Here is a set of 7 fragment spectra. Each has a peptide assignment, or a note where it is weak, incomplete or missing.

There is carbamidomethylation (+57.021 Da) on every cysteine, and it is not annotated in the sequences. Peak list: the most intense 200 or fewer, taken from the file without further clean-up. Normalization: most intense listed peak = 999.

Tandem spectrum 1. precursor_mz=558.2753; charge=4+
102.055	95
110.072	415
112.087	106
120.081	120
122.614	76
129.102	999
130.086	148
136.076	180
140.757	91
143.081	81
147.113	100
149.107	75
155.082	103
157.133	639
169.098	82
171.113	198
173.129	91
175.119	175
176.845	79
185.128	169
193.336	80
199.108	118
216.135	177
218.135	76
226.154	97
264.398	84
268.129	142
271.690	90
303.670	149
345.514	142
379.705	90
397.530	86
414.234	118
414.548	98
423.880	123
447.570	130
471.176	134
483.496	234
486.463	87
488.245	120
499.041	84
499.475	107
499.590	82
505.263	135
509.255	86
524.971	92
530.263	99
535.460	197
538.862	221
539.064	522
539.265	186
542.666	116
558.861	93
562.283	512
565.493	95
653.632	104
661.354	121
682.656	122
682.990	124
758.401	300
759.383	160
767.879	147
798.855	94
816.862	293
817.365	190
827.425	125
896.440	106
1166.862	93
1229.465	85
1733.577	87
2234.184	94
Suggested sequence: unassigned
Precursor neutral mass: 2229.072 Da

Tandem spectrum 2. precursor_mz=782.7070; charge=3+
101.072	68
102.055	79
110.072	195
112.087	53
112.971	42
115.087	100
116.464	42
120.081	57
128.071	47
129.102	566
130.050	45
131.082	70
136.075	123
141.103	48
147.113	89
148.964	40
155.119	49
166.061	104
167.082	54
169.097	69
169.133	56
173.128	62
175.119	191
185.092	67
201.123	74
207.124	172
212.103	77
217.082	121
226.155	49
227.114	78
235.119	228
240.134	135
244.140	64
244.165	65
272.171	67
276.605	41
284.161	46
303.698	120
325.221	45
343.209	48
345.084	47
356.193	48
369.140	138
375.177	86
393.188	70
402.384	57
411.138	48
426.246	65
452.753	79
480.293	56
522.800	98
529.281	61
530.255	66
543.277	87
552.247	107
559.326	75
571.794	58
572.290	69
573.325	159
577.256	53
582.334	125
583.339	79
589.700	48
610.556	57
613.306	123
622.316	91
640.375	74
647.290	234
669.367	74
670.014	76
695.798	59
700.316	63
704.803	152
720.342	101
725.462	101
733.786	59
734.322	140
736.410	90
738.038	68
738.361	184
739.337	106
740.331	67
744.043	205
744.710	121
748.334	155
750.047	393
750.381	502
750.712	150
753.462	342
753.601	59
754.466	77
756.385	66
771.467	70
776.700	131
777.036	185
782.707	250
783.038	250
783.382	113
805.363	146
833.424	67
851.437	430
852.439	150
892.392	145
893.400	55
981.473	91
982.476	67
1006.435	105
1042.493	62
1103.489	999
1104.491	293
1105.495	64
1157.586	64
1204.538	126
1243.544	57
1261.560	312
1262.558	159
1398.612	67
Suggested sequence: SRS(ph)LTLLPHGTPNSASPCSQR
Certainty: highly likely
Lower-ranked matches: SRSLT(ph)LLPHGTPNSASPCSQR (less likely); S(ph)RSLTLLPHGTPNSASPCSQR (less likely)
The fragments leave the site open.
Mods: phosphorylation on S3
Share of listed intensity explained: 63%
From protein: Oxysterol-binding protein-related protein 10 (OSBPL10, Q9BXB5)
Precursor neutral mass: 2345.099 Da
Fragment annotation for the leading candidate:
101.072: imm Q
110.072: imm H
112.087: imm R-NH3
167.082: internal-SP-H2O
175.119: y1
185.092: internal-SP
207.124: internal-PH-CO
212.103: internal-PN
227.114: b2-NH3
235.119: internal-PH
244.140: b2
393.188: internal-PHGT
411.138: b3
426.246: b4-H3PO4
522.800: b10-H3PO4++
543.277: b9++
552.247: y10++
571.794: b10++
572.290: b10++ M+1
573.325: b11-H3PO4++
613.306: b11-H2O++
622.316: b11++
640.375: b6-H3PO4
647.290: y5
720.342: b6-H2O
734.322: y6
738.361: b6
739.337: y14-H2O++
748.334: y14++
750.047: precursor-H3PO4+++
750.381: precursor-H3PO4+++ M+1
750.712: precursor-H3PO4+++ M+2
753.462: b7-H3PO4
754.466: b7-H3PO4 M+1
776.700: precursor-H2O+++
777.036: precursor-H2O+++ M+1
782.707: precursor+++
783.038: precursor+++ M+1
783.382: precursor+++ M+2
805.363: y7
833.424: b7-H2O
851.437: b7
852.439: b7 M+1
892.392: y8
893.400: y8 M+1
1006.435: y9
1103.489: y10
1104.491: y10 M+1
1105.495: y10 M+2
1204.538: y11
1243.544: y12-H2O
1261.560: y12
1262.558: y12 M+1
1398.612: y13

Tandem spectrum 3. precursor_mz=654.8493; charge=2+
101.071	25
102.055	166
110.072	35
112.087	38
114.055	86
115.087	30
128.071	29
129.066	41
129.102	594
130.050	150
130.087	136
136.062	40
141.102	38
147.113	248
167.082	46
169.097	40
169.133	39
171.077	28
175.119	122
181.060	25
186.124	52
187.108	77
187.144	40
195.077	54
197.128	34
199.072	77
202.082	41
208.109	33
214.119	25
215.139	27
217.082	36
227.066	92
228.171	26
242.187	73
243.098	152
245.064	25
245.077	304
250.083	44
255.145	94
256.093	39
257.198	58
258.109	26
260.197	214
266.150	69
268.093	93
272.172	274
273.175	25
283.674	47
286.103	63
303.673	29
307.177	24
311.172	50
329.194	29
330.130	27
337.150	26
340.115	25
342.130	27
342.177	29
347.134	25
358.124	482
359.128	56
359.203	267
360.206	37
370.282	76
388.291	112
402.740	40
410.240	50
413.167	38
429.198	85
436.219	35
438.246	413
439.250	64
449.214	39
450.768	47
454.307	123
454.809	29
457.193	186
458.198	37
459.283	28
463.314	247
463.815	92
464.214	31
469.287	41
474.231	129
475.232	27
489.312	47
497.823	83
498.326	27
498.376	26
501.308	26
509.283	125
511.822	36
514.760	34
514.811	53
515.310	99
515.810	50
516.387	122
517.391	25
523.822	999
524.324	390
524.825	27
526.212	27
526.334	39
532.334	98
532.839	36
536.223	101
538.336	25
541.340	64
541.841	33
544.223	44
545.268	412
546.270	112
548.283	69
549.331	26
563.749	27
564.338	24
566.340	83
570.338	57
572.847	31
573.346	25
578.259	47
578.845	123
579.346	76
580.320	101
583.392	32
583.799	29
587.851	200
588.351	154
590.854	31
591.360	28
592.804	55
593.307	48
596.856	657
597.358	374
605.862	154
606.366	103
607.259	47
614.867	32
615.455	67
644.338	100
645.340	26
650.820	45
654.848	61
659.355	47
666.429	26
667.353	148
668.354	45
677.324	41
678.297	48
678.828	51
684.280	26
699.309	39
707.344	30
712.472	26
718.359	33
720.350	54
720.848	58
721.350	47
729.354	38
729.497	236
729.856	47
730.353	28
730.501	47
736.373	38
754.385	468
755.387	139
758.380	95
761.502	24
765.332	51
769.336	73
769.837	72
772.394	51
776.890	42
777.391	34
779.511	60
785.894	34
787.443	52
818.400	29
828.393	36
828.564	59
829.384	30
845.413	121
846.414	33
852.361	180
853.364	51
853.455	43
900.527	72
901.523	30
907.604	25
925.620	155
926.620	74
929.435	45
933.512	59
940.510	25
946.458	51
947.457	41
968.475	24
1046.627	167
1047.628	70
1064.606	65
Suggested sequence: (ac)-SSS(ph)PVNVKKLK
Certainty: highly likely
Lower-ranked matches: (ac)-SS(ph)SPVNVKKLK (less likely)
The fragments leave the site open.
Mods: acetylation on the N-terminus and phosphorylation on S3
Share of listed intensity explained: 22%
From protein: Heterogeneous nuclear ribonucleoprotein U (HNRNPU, Q00839)
Precursor neutral mass: 1307.684 Da
Fragment annotation for the leading candidate:
102.055: a1
129.102: y1-H2O
130.050: b1
130.087: y1-NH3
147.113: y1
199.072: b2-H2O
217.082: b2
242.187: y2-H2O
260.197: y2
286.103: b3-H3PO4
370.282: y3-H2O
388.291: y3
463.314: y8++
463.815: y8++ M+1
497.823: y9-H3PO4++
498.326: y9-H3PO4++ M+1
498.376: y4-H2O
516.387: y4
517.391: y4 M+1
541.340: y10-H3PO4++
541.841: y10-H3PO4++ M+1
605.862: precursor-H3PO4++
606.366: precursor-H3PO4++ M+1
615.455: y5
654.848: precursor++
712.472: y6-NH3
729.497: y6
730.501: y6 M+1
828.564: y7
925.620: y8
926.620: y8 M+1
1064.606: b10-H3PO4

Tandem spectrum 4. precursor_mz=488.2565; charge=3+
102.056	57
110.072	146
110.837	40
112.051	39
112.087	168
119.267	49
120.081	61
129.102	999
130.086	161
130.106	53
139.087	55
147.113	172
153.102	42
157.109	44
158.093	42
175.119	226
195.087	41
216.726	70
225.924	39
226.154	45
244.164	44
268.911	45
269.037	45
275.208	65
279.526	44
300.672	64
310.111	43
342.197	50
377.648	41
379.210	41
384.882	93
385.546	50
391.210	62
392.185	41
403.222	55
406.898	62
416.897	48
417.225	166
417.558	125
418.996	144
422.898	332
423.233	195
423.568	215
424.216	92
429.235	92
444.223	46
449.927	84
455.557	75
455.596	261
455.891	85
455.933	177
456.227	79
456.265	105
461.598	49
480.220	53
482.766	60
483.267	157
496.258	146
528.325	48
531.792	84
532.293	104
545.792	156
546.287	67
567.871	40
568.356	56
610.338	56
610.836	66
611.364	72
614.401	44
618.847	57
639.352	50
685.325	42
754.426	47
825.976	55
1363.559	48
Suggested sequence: RLS(ph)SGKADGHVKK
Certainty: about even
Lower-ranked matches: RLSS(ph)GKADGHVKK (about even)
The fragments leave the site open.
From protein: Triple functional domain protein (TRIO, O75962)
Precursor neutral mass: 1461.748 Da
Fragment annotation for the leading candidate:
110.072: imm H
112.087: imm R-NH3
129.102: y1-H2O
130.086: y1-NH3
130.106: y1-H2O M+1
147.113: y1
275.208: y2
310.111: internal-DGH
342.197: y6++
455.596: precursor-H3PO4+++
455.933: precursor-H3PO4+++ M+1
456.265: precursor-H3PO4+++ M+2
483.267: b5-H3PO4
496.258: b10-H3PO4++
545.792: b11-H3PO4++
546.287: b11-H3PO4++ M+1
568.356: y5
611.364: b6-H3PO4
754.426: y7

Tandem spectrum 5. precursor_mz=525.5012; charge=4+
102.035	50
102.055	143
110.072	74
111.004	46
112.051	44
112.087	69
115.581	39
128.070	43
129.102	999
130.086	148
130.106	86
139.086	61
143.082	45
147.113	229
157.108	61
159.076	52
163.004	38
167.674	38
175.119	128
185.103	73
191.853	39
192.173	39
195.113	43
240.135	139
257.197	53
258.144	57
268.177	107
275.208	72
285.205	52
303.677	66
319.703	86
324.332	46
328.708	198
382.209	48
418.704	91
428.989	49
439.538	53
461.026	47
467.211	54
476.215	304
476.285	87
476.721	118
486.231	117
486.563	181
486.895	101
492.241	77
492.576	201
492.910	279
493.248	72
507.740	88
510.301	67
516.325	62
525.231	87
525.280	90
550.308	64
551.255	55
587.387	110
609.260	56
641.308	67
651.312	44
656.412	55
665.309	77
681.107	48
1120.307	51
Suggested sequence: no confident match
Precursor neutral mass: 2097.976 Da

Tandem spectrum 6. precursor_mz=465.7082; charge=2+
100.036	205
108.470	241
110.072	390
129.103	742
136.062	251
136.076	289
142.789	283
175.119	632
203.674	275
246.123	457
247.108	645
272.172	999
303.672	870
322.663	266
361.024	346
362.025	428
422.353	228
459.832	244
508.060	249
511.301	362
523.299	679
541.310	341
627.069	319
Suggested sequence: QYS(ph)SLPR
Certainty: about even
Lower-ranked matches: QYSS(ph)LPR (about even); QY(ph)SSLPR (less likely)
The fragments leave the site open.
From protein: Partitioning defective 3 homolog (PARD3, Q8TEW0)
Precursor neutral mass: 929.402 Da
Fragment annotation for the leading candidate:
136.076: imm Y
175.119: y1
272.172: y2
541.310: y5-H3PO4

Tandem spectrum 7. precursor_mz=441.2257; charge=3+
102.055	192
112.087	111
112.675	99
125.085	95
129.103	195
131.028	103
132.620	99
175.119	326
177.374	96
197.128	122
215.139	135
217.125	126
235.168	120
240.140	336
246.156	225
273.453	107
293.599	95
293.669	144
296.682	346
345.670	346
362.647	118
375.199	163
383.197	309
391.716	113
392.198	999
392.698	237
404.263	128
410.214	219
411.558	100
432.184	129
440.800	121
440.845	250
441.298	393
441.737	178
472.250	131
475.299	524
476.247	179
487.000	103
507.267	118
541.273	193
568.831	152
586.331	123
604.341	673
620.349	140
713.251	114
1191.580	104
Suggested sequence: SPRS(ph)PLEATRK
Certainty: more likely than not
Lower-ranked matches: S(ph)PRSPLEATRK (less likely)
The fragments leave the site open.
From protein: Zinc finger protein 592 (ZNF592, Q92610)
Precursor neutral mass: 1320.655 Da
Fragment annotation for the leading candidate:
102.055: imm E
112.087: imm R-NH3
129.103: y1-H2O
293.669: y5-H2O++
375.199: b7-H3PO4++
404.263: y3
410.214: b4-H3PO4
475.299: y4
507.267: b5-H3PO4
568.831: y10-H3PO4++
586.331: y5-H2O
604.341: y5
620.349: b6-H3PO4

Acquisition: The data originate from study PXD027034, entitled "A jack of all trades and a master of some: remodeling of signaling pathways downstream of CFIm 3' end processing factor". The biological source of the sample is Homo sapiens. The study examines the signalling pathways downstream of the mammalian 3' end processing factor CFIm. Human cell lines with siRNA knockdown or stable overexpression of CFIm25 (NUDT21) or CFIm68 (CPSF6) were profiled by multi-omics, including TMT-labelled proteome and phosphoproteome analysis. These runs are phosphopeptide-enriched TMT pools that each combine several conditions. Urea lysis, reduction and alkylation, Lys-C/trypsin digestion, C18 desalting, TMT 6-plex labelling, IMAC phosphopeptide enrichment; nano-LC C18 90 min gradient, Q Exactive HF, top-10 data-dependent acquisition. Instrument = Q Exactive HF.